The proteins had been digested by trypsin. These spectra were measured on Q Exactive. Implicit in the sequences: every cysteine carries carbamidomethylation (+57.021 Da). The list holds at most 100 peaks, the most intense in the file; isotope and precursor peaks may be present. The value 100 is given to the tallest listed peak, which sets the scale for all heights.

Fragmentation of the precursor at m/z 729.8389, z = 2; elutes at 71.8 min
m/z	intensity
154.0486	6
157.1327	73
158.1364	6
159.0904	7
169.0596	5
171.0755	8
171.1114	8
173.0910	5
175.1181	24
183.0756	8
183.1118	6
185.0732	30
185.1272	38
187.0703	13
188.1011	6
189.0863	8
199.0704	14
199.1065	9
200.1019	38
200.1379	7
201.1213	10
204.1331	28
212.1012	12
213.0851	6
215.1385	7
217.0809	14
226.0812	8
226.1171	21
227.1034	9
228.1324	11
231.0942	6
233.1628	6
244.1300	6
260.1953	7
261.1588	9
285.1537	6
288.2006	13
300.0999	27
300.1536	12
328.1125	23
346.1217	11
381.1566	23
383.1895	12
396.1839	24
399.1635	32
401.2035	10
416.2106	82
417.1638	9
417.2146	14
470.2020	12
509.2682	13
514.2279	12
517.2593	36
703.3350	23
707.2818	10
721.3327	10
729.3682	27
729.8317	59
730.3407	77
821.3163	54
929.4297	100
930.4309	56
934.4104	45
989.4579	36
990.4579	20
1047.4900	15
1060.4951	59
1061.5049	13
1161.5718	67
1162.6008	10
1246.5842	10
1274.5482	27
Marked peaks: {"929.4297": "y(8)", "416.2106": "y(4)", "157.1327": "a(2)", "729.8317": "p^2", "930.4309": "y(8) iso1", "185.1272": "b(2)", "517.2593": "y(5)", "204.1331": "y(2)", "1274.5482": "y(11)", "703.3350": "y(6)", "328.1125": "internal-DTE-18", "417.2146": "y(4) iso1", "514.2279": "internal-PEWT", "383.1895": "b(4)-18", "300.1536": "b(3)", "346.1217": "internal-DTE", "401.2035": "b(4)", "159.0904": "imm W", "158.1364": "a(2) iso1"}
Possible peptides: {"AIDTEPEWTPDGK": "99%"}
Chemical formula: C64H95N15O24 | Calculated mass: 1457.6674 Da | Precursor error: -2.9 ppm | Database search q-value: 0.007 | Order taken from the database: A1-I2, P6-E7, P10-D11, G12-K13